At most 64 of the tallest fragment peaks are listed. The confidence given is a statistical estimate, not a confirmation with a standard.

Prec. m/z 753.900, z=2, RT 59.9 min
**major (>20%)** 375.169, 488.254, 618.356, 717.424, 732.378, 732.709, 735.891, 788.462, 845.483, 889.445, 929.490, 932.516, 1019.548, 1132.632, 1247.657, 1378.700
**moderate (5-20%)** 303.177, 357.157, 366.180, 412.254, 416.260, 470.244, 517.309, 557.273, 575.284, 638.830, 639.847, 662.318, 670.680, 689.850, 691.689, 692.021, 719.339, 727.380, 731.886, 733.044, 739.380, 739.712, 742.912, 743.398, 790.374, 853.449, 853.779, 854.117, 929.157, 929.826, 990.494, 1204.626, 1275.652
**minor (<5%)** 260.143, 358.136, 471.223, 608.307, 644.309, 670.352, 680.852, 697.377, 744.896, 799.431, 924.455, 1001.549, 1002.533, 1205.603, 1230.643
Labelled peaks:
y3 303.177
y4 416.260
y5 517.309
y6 618.356
y7 717.424
y8 788.462
y9 845.483
y10 932.516
y11 1019.548
y12 1132.632
y13 1247.657
y14 1378.700
y14^2+ 689.850
b2 260.143
b3 375.169
b4 488.254
b5 575.284
b6 662.318
b7 719.339
b8 790.374
b9 889.445
b10 990.494
b12 1204.626
b13 1275.652
y14-H2O^2+ 680.852
b3-H2O 357.157
b4-H2O 470.244
b4-NH3 471.223
b5-H2O 557.273
b6-H2O 644.309
parent-H2O^2+ 744.896
Suggested sequence: KMDLSSGAVTTLAGR (99%)
Modified residues: none; Elemental formula: C62H111N19O22S; Intensity explained: 68%; Backbone bonds with an ion: 13 of 14; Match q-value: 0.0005; Neutral mass: 1505.785 Da; Residues whose order the peaks leave open: G14-R15

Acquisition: Experimental condition: organism: acid mine drainage microbial community; material: biofilm; time: time point 0; setting: laboratory bioreactor, 40 °C, aerobic. The protease here was trypsin. How were the spectra acquired? On LTQ Orbitrap Velos, using CID.